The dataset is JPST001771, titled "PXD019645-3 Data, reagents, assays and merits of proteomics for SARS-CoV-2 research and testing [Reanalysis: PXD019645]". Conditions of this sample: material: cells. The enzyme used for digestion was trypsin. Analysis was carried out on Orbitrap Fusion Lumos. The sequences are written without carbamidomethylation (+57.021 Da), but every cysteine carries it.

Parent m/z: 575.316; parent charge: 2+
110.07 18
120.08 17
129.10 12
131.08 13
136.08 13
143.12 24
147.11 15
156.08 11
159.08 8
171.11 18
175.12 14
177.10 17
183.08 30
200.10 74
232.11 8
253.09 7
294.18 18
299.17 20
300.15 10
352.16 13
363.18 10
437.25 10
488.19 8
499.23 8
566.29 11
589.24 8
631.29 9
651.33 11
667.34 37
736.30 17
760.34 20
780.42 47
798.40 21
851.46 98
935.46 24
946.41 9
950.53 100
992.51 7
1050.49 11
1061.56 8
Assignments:
- 175.12: y1 +R
- 437.25: y3 +YV
- 566.29: y4 +E
- 667.34: y5 +T
- 780.42: y6 +L
- 851.46: y7 +A
- 950.53: y8 +V
- 200.10: b2 +AQ
- 299.17: b3 +V
- 1061.56: y9-NH3
- 183.08: b2-NH3
- 143.12: internal VA-CO
- 171.11: internal VA
- 136.08: imm. Y
Peptide call: AQVALTEYVR, probability 99%
PTMs: none
Monoisotopic mass: 1148.6190 Da
Precursor neutral mass: 1148.617 Da
Residues the ladder does not order: A1-Q2, Y8-V9